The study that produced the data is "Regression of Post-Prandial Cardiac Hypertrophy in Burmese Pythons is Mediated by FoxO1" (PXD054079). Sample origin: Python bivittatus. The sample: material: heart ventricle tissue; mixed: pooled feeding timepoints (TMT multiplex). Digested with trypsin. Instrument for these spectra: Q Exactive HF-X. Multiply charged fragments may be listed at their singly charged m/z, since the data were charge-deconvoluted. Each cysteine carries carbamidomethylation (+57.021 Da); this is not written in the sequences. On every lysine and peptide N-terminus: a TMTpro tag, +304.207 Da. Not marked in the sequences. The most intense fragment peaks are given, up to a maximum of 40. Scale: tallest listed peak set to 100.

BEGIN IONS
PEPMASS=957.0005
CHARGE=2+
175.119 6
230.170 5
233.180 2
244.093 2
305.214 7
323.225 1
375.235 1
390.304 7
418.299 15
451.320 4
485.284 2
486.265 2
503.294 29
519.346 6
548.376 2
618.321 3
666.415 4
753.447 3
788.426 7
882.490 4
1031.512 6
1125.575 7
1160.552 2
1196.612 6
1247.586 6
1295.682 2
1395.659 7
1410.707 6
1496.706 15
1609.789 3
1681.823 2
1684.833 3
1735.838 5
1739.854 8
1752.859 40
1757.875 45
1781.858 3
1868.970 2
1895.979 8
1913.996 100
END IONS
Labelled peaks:
175.12 → y1+ +R
375.24 → y3+ +LS
503.29 → y4+ +Q
618.32 → y5+ +D
788.43 → y7+ +AV
1031.51 → y9+ +NE
1160.55 → y10+ +E
1247.59 → y11+ +S
418.30 → b1+ +L
519.35 → b2+ +T
666.42 → b3+ +F
753.45 → b4+ +S
882.49 → b5+ +E
1125.58 → b7+ +NE
1196.61 → b8+ +A
1295.68 → b9+ +V
1410.71 → b10+ +D
485.28 → y4-H2O+
486.27 → y4-NH3+
390.30 → a1+
305.21 → intact tag
Matches:
  LTFSENEAVDQLSR (prob. 99%)
Monoisotopic mass: 1911.9863 Da
Error: +0.1 ppm
Share of listed intensity explained: 34%
Cleavages seen: 11 of 13
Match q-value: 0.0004
Organism: Python bivittatus
Order not fixed by the main ion series: N6-E7, L12-S13